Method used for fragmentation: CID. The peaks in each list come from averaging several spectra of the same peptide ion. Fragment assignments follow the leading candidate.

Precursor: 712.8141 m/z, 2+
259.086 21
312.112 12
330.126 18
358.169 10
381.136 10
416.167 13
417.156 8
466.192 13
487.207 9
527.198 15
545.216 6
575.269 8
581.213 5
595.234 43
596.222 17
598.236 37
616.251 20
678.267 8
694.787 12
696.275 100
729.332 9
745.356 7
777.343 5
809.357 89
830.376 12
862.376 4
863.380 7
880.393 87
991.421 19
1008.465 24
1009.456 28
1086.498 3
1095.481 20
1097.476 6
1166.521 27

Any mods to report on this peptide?
Yes. Modification(s): oxidation on M10 and deamidation on N11.

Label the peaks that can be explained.
  466.192 y4
  595.234 y5
  696.275 y6
  809.357 y7
  880.393 y8
  1008.465 y9
  1095.481 y10
  1166.521 y11
  259.086 b2
  330.126 b3
  417.156 b4
  545.216 b5
  616.251 b6
  729.332 b7
  830.376 b8
  678.267 y6-H2O
  745.356 y7-CH4SO
  862.376 y8-H2O
  863.380 y8-NH3
  991.421 y9-NH3
  312.112 b3-H2O
  527.198 b5-H2O
  598.236 b6-H2O
  358.169 internal-ASQA
  416.167 internal-EASQ
  1009.456 y9+i

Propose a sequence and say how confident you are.
EEASQALTEM[+15.9949]N[+0.9840]GK, 99%

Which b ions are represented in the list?
b2, b3, b4, b5, b6, b7 and b8.

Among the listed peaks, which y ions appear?
y4, y5, y6, y7, y8, y9, y10 and y11.

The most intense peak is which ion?
m/z 696.275 represents y6, namely the last 6 residues (TEMNGK), charge 1+.